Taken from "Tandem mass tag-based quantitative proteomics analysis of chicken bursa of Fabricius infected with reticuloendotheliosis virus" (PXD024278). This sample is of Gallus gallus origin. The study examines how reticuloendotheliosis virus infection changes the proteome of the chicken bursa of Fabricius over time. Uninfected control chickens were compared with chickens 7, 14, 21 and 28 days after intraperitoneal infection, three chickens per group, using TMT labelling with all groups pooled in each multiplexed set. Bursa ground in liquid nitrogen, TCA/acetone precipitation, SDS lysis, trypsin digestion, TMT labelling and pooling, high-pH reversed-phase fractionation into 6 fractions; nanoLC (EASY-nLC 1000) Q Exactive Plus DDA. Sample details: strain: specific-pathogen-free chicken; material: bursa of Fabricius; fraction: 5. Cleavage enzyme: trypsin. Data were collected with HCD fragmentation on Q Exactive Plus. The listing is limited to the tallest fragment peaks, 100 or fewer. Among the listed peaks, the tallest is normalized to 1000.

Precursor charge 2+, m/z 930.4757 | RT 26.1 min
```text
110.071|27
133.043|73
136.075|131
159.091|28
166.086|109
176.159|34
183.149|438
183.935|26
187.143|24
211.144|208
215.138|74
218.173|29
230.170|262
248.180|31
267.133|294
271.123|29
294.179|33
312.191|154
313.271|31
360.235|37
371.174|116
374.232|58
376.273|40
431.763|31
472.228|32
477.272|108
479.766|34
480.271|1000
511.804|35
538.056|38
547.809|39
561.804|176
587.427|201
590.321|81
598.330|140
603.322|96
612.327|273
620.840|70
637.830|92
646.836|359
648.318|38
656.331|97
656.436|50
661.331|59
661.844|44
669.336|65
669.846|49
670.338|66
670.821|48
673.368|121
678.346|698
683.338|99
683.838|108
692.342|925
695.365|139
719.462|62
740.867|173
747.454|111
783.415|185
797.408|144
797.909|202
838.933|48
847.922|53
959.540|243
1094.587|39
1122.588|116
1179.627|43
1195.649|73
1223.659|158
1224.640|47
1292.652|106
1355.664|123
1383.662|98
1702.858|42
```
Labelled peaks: 692.34 b7²⁺, 267.13 y2, 612.33 b6²⁺, 230.17 intact tag, 959.54 b4, 797.91 b9²⁺ M+1, 587.43 b1, 561.80 b5²⁺, 740.87 b8²⁺, 1223.66 b6, 312.19 internal PIT, 797.41 b9²⁺, 136.08 imm(Y), 1122.59 b5, 371.17 internal C(+57.02)PI, 747.45 b2, 166.09 y1, 477.27 y4, 683.84 b7-NH3²⁺, 683.34 b7-H2O²⁺, 1383.66 b7, 603.32 b6-H2O²⁺, 133.04 imm(C(cam)), 1195.65 a6, 719.46 a2, 847.92 b10²⁺, 838.93 b10-H2O²⁺, 294.18 internal PIT-H2O
Proposed peptide: (+229.16)-K(+229.16)C(+57.02)PDYTC(+57.02)PITF
Match confidence: 0.99
Modified residues: a TMT 6/10/11-plex tag on the N-terminus, a TMT 6/10/11-plex tag on K1, carbamidomethylation on C2 and carbamidomethylation on C7
Matched intensity: 48%
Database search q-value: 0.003
From protein: Collagen alpha-1(VI) chain (COL6A1, P20785)
Location: 809-819